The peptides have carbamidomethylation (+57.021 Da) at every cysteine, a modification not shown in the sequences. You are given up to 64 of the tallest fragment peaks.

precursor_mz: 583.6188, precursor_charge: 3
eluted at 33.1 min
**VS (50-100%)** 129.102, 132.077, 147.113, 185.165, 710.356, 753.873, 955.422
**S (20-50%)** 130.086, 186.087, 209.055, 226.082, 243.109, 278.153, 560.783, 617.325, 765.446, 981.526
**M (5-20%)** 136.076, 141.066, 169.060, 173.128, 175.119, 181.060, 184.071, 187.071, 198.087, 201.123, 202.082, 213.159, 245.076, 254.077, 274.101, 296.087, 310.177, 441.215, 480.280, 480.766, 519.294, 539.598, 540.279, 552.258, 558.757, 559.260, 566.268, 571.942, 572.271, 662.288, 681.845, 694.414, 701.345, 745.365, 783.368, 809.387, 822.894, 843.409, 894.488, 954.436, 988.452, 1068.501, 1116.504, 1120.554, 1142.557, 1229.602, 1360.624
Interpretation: NQSGEICIRGDQIMK
Probability correct: 99%
Other possibilities: nothing close
Calculated mass: 1747.8345 Da; Share of listed intensity explained: 48%; Backbone bonds with an ion: 9 of 14
What each peak is: 129.10 (y1-18); 130.09 (y1-17); 147.11 (y1); 169.06 (internal GE-18); 187.07 (internal GE); 226.08 (b2-17); 243.11 (b2); 274.10 (internal SGE); 278.15 (y2); 480.77 (y8^2+); 519.29 (y4); 560.78 (y9^2+); 617.33 (y10^2+); 681.85 (y11^2+); 701.35 (y12-18^2+); 710.36 (y12^2+); 745.37 (y13-17^2+); 753.87 (y13^2+); 809.39 (y14-17^2+); 1120.55 (y9)

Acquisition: Proteins were cut into peptides with trypsin. The peptides were measured on Q Exactive HF.